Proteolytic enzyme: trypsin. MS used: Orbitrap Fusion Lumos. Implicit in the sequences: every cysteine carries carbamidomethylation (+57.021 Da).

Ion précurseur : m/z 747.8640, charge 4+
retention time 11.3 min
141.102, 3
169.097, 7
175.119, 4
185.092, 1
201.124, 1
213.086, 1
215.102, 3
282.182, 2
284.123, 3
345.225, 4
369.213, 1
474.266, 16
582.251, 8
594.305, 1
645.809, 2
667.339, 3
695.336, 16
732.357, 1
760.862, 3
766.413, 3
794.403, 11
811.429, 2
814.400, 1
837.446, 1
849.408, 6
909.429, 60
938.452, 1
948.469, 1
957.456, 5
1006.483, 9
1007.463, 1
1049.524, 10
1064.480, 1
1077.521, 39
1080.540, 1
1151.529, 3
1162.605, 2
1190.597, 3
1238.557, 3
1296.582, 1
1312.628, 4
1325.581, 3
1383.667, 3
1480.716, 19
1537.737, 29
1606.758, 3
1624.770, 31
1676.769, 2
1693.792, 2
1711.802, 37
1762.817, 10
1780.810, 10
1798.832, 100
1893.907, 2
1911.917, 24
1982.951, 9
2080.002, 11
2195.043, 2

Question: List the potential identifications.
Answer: RYMMIVDPAISSSGPAGSYRPYDEGLR
Match confidence: 0.99

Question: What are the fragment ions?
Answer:
* 1798.832 = y17
* 909.429 = b7
* 1077.521 = b9
* 1711.802 = y16
* 1624.770 = y15
* 1537.737 = y14
* 1911.917 = y18
* 1480.716 = y13
* 474.266 = y4
* 695.336 = b5
* 2080.002 = y20
* 794.403 = b6
* 1049.524 = a9
* 1780.810 = y17-H2O
* 1006.483 = b8
* 1982.951 = y19
* 582.251 = b4
* 169.097 = PA internal
* 849.408 = y7
* 345.225 = y3
* 175.119 = y1
* 1312.628 = y11
* 284.123 = DPA internal
* 667.339 = a5
* 1383.667 = y12
* 141.102 = PA-CO internal
* 766.413 = a6
* 215.102 = VD internal
* 1606.758 = y15-H2O
* 760.862 = y14-NH3^2
* 1190.597 = b10
* 1693.792 = y16-H2O
* 1893.907 = y18-H2O
* 2195.043 = y21
* 1162.605 = a10
* 282.182 = PAI internal
* 185.092 = DP-CO internal
* 201.124 = IS internal
* 213.086 = DP internal
* 369.213 = PAIS internal